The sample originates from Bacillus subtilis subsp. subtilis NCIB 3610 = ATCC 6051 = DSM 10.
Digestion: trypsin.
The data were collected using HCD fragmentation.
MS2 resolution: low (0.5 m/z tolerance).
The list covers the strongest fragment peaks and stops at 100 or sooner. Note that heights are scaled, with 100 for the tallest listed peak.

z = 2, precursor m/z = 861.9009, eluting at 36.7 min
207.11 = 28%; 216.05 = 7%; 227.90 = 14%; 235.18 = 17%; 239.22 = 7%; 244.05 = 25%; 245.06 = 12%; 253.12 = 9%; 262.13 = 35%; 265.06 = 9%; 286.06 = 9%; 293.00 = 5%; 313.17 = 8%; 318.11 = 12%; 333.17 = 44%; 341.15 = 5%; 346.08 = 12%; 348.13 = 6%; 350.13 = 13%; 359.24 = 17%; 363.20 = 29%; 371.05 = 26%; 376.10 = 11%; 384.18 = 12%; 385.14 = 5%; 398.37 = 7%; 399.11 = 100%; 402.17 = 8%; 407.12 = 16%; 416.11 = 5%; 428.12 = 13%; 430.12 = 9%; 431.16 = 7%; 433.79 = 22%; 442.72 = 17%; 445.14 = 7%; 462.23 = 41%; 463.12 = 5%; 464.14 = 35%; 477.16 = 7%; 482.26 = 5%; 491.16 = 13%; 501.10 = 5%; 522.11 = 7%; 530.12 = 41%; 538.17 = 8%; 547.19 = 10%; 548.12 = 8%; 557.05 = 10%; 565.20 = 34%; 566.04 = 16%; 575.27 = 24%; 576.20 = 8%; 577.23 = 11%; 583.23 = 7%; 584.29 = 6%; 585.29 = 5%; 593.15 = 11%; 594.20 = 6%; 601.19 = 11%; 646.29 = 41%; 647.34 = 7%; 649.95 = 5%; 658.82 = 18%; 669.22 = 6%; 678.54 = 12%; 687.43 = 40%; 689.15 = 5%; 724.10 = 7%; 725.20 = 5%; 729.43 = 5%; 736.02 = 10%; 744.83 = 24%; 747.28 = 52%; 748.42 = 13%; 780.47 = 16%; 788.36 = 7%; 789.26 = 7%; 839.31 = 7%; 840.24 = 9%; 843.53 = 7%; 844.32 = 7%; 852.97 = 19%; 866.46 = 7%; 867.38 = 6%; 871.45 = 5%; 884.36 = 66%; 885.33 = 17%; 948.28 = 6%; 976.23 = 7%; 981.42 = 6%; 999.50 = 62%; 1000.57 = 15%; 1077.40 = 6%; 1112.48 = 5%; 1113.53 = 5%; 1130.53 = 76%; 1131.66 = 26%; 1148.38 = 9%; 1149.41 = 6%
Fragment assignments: 262.13 y2, 363.20 y3, 462.23 y4, 646.29 y6, 747.28 y7, 884.36 y8, 442.72 y8^2, 999.50 y9, 1130.53 y10, 658.82 y11^2, 687.43 y12^2, 744.83 y13^2, 780.47 y14^2, 235.18 b2, 350.13 b3, 407.12 b4, 593.15 b5, 724.10 b6, 839.31 b7, 976.23 b8, 1077.40 b9, 1148.38 b10, 445.14 y4-17, 729.43 y7-18, 866.46 y8-18, 981.42 y9-18, 1112.48 y10-18, 207.11 a2, 565.20 a5, 575.27 y5 or b5-18, 852.97 p-18^2, 463.12 y4 isotope, 647.34 y6 isotope, 748.42 y7 isotope, 885.33 y8 isotope, 1000.57 y9 isotope, 1131.66 y10 isotope, 1149.41 b10 isotope
Proposed peptide: YADGWMDHTAIVTSR [99%]
Modifications: none; Formula: C75H111N21O24S; Calculated monoisotopic mass: 1721.7832 Da; Intensity explained: 53%; Protein match: Uncharacterized protein YjcM (yjcM, O31635); Residues: 358-372; Protein's organism: Bacillus subtilis; Neutral mass: 1721.787 Da; Residues the ladder does not order: S14-R15